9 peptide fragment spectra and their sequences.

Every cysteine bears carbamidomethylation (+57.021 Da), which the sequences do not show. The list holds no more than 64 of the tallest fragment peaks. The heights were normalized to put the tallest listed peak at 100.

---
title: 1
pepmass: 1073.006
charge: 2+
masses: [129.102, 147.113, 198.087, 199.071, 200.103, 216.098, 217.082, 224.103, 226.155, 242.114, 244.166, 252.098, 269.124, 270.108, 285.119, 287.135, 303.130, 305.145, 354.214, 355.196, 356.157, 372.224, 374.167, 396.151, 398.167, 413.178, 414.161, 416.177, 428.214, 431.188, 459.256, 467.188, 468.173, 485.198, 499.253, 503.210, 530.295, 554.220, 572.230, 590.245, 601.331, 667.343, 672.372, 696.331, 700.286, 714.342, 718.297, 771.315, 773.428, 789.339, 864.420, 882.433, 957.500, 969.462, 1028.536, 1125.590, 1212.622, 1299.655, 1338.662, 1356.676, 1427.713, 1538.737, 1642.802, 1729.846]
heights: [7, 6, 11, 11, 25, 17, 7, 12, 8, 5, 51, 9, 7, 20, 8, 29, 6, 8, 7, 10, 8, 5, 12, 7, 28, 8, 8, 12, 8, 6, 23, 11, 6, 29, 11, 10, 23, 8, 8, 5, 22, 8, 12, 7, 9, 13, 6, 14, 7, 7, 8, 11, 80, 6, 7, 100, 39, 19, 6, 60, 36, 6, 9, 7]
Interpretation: ESAQSSQAGSSPAPSTAAASQPK
Match confidence: near certain
Formula: C86H141N27O37
Bond coverage: 18 of 22
Marked peaks:
  129.10 y1-H2O
  147.11 y1
  198.09 internal QS-H2O
  199.07 b2-H2O
  200.10 internal AQ
  216.10 internal QS
  217.08 b2
  226.16 y2-H2O
  244.17 y2
  269.12 internal SAQ-H2O
  270.11 b3-H2O
  285.12 internal QSS-H2O
  287.14 internal SAQ
  303.13 internal QSS
  354.21 y3-H2O
  355.20 y3-NH3
  372.22 y3
  374.17 internal SAQS
  398.17 b4-H2O
  416.18 b4
  428.21 internal PSTAA
  431.19 internal QSSQ
  459.26 y4
  485.20 b5-H2O
  499.25 internal PSTAAA
  503.21 b5
  530.30 y5
  572.23 b6-H2O
  590.25 b6
  601.33 y6
  672.37 y7
  700.29 b7-H2O
  718.30 b7
  789.34 b8
  957.50 y10
  1028.54 y11
  1125.59 y12
  1212.62 y13
  1299.66 y14
  1338.66 y15-H2O
  1356.68 y15
  1427.71 y16
  1538.74 y17-NH3
  1642.80 y18
  1729.85 y19

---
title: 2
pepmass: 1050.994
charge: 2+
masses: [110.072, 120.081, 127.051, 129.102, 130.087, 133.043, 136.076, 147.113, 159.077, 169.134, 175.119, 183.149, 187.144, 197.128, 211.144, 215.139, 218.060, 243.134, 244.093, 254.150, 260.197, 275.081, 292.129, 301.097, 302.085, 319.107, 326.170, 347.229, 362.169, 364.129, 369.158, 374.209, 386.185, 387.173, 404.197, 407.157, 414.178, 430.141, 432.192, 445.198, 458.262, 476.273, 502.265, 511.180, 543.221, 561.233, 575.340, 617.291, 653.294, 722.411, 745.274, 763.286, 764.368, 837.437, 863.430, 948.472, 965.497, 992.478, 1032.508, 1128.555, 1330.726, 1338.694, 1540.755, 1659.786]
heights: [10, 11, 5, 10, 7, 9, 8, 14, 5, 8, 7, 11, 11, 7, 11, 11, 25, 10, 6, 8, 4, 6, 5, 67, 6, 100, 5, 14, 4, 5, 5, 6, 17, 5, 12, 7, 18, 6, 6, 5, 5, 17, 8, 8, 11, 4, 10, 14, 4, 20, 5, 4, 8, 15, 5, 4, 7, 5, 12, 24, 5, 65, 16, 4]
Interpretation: CGTIESDPIYQDFVESLK
Match confidence: near certain
Formula: C92H141N21O33S
Bond coverage: 14 of 17
Marked peaks:
  120.08 imm F
  129.10 y1-H2O
  130.09 y1-NH3
  133.04 a1
  136.08 imm Y
  147.11 y1
  159.08 internal GT
  183.15 internal PI-CO
  187.14 internal TI-CO
  197.13 internal TI-H2O
  211.14 internal PI
  215.14 internal TI
  218.06 b2
  243.13 internal IE
  244.09 internal QD
  260.20 y2
  292.13 internal YQ
  301.10 b3-H2O
  319.11 b3
  326.17 internal DPI
  347.23 y3
  362.17 internal DFV
  374.21 internal PIY
  404.20 a4
  407.16 internal YQD
  414.18 b4-H2O
  432.19 b4
  445.20 internal IESD
  458.26 y4-H2O
  476.27 y4
  502.27 internal PIYQ
  543.22 b5-H2O
  561.23 b5
  575.34 y5
  617.29 internal PIYQD
  722.41 y6
  763.29 b7
  764.37 internal PIYQDF
  837.44 y7
  948.47 y8-NH3
  965.50 y8
  1128.56 y9
  1338.69 y11
  1540.76 y13

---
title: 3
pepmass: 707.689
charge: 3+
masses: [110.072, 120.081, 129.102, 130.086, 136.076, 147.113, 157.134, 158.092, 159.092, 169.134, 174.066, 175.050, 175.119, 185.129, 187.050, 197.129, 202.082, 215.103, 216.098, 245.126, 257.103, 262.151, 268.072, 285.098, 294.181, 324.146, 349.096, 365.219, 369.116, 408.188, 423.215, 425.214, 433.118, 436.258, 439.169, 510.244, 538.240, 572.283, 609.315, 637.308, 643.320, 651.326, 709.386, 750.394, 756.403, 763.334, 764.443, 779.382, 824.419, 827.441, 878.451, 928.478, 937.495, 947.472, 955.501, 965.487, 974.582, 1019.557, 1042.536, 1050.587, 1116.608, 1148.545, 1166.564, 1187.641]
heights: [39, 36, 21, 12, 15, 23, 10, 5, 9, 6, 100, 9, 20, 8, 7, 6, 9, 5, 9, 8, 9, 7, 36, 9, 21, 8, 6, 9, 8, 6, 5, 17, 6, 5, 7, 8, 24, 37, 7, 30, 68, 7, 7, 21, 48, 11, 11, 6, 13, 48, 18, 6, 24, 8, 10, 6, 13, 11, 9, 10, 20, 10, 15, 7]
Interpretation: VDWHVLQSNSQALAFYSR
Match confidence: near certain
Formula: C96H141N27O28
Bond coverage: 15 of 17
Marked peaks:
  110.07 imm H
  120.08 imm F
  136.08 imm Y
  157.13 internal AL-CO
  158.09 y1-NH3
  159.09 imm W
  175.12 y1
  185.13 internal AL
  202.08 internal SN
  215.10 b2
  216.10 internal QS
  245.13 y2-NH3
  262.15 y2
  324.15 internal WH
  408.19 y3-NH3
  423.22 internal WHV
  425.21 y3
  439.17 internal DWH
  510.24 a4
  538.24 b4
  572.28 y4
  609.32 a5
  637.31 b5
  643.32 y5
  750.39 b6
  756.40 y6
  827.44 y7
  878.45 b7
  937.50 y8-H2O
  947.47 b8-H2O
  955.50 y8
  965.49 b8
  1042.54 y9
  1148.55 b10-H2O
  1166.56 b10

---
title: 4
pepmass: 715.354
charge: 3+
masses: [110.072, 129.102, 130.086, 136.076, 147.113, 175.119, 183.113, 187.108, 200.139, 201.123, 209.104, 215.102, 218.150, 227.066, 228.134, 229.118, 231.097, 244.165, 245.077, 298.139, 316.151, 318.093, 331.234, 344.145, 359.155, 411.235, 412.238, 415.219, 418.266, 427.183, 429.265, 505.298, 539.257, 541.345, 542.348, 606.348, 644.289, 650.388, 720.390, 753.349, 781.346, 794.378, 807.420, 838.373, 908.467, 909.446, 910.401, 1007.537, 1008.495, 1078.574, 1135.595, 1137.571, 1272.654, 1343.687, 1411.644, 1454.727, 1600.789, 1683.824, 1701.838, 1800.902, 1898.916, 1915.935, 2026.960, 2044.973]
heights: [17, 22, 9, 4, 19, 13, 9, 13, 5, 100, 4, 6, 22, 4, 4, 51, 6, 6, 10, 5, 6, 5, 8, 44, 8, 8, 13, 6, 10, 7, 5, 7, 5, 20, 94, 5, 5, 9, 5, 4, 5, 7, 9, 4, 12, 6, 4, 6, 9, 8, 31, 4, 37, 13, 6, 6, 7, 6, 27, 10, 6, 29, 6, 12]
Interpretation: VEDVTEQAHGAVTSNTSSLAK
Match confidence: near certain
Formula: C88H146N26O36
Bond coverage: 19 of 20
Marked peaks:
  110.07 imm H
  129.10 y1-H2O
  130.09 y1-NH3
  147.11 y1
  187.11 internal DV-CO
  200.14 y2-H2O
  201.12 a2
  209.10 internal AH
  215.10 internal DV
  218.15 y2
  227.07 internal ED-H2O
  228.13 internal GAV
  229.12 b2
  231.10 internal TE
  245.08 internal ED
  316.15 a3
  331.23 y3
  344.15 b3
  359.16 internal TEQ
  418.27 y4
  505.30 y5
  606.35 y6
  720.39 y7
  807.42 y8
  908.47 y9
  1007.54 y10
  1078.57 y11
  1135.60 y12
  1272.65 y13
  1343.69 y14
  1454.73 y15-NH3
  1600.79 y16
  1683.82 y17-H2O
  1701.84 y17
  1800.90 y18
  1898.92 y19-NH3
  1915.94 y19
  2026.96 y20-H2O
  2044.97 y20

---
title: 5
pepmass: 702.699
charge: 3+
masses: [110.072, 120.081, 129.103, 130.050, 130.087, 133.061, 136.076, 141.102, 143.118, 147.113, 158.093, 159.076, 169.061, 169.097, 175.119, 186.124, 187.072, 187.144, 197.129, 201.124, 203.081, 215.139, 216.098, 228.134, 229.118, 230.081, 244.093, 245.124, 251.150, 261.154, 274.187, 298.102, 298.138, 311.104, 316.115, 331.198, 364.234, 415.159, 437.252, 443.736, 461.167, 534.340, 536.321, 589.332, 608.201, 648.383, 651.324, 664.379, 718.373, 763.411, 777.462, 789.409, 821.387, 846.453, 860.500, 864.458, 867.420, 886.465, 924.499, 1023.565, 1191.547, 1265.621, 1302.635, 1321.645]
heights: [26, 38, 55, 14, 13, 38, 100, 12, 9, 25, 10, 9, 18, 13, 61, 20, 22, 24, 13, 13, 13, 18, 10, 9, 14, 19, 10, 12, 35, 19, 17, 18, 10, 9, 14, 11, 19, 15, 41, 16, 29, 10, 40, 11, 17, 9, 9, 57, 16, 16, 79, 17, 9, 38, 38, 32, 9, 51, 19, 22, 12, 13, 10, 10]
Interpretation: IHIGLNDTLDQPAETNLNK
Match confidence: near certain
Formula: C90H148N26O32
Bond coverage: 12 of 18
Marked peaks:
  110.07 imm H
  129.10 y1-H2O
  130.09 y1-NH3
  147.11 y1
  251.15 b2
  261.15 y2
  298.14 internal PAE
  364.23 b3
  443.74 y8 2+
  534.34 b5
  589.33 y5
  648.38 b6
  718.37 y6
  763.41 b7
  789.41 y7
  846.45 b8-H2O
  864.46 b8
  886.47 y8

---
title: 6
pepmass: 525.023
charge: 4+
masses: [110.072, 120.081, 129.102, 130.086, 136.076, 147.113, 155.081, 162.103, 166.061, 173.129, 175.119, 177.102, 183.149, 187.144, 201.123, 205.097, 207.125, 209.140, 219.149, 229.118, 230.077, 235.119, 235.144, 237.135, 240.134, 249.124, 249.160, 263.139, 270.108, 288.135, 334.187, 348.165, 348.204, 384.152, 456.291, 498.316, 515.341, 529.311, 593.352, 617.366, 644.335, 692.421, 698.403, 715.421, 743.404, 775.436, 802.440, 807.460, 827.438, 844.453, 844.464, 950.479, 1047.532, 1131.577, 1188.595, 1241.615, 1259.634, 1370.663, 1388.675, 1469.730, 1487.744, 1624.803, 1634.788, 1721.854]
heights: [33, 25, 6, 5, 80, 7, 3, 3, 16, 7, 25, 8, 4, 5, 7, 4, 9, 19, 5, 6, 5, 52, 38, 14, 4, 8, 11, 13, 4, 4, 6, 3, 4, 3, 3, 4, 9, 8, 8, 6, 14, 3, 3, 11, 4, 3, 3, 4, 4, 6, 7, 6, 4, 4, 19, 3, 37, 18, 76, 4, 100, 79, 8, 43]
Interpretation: VYLPHVEAGGTEEAEALRR
Match confidence: near certain
Formula: C91H145N27O30
Bond coverage: 12 of 18
Marked peaks:
  110.07 imm H
  136.08 imm Y
  175.12 y1
  201.12 internal VE-CO
  207.13 internal PH-CO
  209.14 internal HV-CO
  229.12 internal VE
  235.12 internal PH
  235.14 a2
  237.14 internal HV
  263.14 b2
  334.19 internal PHV
  348.20 internal LPH
  498.32 y4-NH3
  515.34 y4
  715.42 y6
  827.44 y7-NH3
  844.46 y7
  1131.58 y10
  1188.60 y11
  1241.62 y12-H2O
  1259.63 y12
  1370.66 y13-H2O
  1388.68 y13
  1469.73 y14-H2O
  1487.74 y14
  1624.80 y15
  1721.85 y16

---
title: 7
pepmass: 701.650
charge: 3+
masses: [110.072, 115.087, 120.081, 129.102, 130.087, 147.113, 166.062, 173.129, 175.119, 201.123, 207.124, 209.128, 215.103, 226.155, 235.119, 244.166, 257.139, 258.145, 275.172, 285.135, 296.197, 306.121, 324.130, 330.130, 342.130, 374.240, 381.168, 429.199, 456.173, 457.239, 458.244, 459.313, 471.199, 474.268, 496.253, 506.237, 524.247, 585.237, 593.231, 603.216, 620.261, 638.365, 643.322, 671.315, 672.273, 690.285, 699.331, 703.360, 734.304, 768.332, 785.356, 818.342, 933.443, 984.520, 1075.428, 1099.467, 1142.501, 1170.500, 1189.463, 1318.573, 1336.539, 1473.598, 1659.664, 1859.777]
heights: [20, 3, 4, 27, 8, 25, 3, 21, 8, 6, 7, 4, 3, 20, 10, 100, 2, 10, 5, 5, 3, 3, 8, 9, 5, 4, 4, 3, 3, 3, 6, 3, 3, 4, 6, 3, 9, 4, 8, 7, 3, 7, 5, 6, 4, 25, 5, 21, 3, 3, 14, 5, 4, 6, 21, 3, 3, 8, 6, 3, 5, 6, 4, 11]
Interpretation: SIGEHFNPCGAPHGGPEDPK
Match confidence: near certain
Formula: C90H131N27O30S
Bond coverage: 10 of 19
Marked peaks:
  110.07 imm H
  120.08 imm F
  129.10 y1-H2O
  130.09 y1-NH3
  147.11 y1
  173.13 a2
  201.12 b2
  207.12 internal PH-CO
  226.16 y2-H2O
  235.12 internal PH
  244.17 y2
  257.14 internal HF-CO
  258.15 b3
  285.14 internal HF
  306.12 internal GEH-H2O
  324.13 internal GEH
  342.13 internal PED
  471.20 internal GEHF
  496.25 a5
  506.24 b5-H2O
  524.25 b5
  620.26 internal PCGAPH
  643.32 a6
  671.32 b6
  699.33 y7
  768.33 b7-NH3
  785.36 b7
  933.44 y9
  1099.47 b10
  1142.50 a11
  1170.50 b11
  1859.78 b18

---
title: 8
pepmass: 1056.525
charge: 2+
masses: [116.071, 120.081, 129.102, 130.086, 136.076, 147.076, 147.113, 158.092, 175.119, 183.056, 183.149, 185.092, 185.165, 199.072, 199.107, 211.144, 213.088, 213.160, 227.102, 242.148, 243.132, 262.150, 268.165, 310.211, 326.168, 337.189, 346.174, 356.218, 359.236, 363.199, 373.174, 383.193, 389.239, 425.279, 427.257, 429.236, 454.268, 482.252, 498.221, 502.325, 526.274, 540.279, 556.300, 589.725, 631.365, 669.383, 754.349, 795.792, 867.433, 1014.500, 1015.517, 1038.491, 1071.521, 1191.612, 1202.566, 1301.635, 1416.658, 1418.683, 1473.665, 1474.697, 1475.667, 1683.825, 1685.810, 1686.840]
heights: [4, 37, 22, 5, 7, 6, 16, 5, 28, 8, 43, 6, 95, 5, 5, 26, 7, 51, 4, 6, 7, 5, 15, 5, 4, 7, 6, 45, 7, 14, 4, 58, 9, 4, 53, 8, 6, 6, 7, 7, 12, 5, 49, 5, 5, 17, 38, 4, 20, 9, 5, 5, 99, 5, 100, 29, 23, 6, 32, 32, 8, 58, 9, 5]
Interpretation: LVTDPLGDVMGFINNYTSR
Match confidence: near certain
Formula: C93H146N24O30S
Bond coverage: 13 of 18
Marked peaks:
  120.08 imm F
  136.08 imm Y
  158.09 y1-NH3
  175.12 y1
  183.15 internal PL-CO
  185.09 internal DP-CO
  185.17 a2
  211.14 internal PL
  213.09 internal DP
  213.16 b2
  262.15 y2
  268.17 internal PLG
  326.17 internal DPL
  346.17 y3-NH3
  363.20 y3
  383.19 internal DPLG
  429.24 b4
  754.35 y6
  867.43 y7
  1014.50 y8
  1015.52 y8 13C
  1071.52 y9
  1202.57 y10
  1301.64 y11
  1416.66 y12
  1473.67 y13
  1683.83 y15

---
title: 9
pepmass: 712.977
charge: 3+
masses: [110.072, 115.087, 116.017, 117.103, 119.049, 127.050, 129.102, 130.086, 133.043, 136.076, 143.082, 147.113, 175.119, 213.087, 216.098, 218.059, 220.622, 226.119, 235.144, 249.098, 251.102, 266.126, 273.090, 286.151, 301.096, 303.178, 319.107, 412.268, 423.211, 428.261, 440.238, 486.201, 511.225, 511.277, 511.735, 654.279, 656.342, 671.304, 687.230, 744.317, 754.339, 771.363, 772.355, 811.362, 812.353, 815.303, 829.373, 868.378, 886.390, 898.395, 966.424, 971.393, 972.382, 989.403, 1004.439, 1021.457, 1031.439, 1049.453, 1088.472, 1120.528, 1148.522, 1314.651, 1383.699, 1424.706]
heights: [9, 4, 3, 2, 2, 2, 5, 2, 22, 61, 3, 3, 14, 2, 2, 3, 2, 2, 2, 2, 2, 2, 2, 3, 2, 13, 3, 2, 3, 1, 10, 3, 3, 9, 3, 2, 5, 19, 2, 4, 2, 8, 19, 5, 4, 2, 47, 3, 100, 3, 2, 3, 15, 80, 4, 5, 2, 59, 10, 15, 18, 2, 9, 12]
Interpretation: AALREDDDYVCGTCAHQR
Match confidence: near certain
Formula: C85H133N29O32S2
Bond coverage: 14 of 17
Marked peaks:
  110.07 imm H
  115.09 a2
  133.04 imm C(cam)
  136.08 imm Y
  143.08 b2
  175.12 y1
  218.06 internal CG
  220.62 y3 2+
  266.13 internal HQ
  286.15 y2-NH3
  301.10 internal CGT-H2O
  303.18 y2
  319.11 internal CGT
  412.27 b4
  423.21 y3-NH3
  440.24 y3
  486.20 y8-H2O 2+
  511.28 y4
  654.28 y5-NH3
  656.34 b6
  671.30 y5
  754.34 b7-NH3
  771.36 b7
  772.36 y6
  811.36 y7-H2O
  812.35 y7-NH3
  829.37 y7
  868.38 b8-H2O
  886.39 b8
  971.39 y8-H2O
  972.38 y8-NH3
  989.40 y8
  1021.46 a9
  1031.44 b9-H2O
  1049.45 b9
  1088.47 y9
  1120.53 a10
  1148.52 b10

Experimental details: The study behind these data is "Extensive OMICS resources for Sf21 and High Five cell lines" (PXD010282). Species in the dataset: Spodoptera frugiperda and Trichoplusia ni. Digested with trypsin. Multiply charged fragments may be listed at their singly charged m/z, since the data were charge-deconvoluted.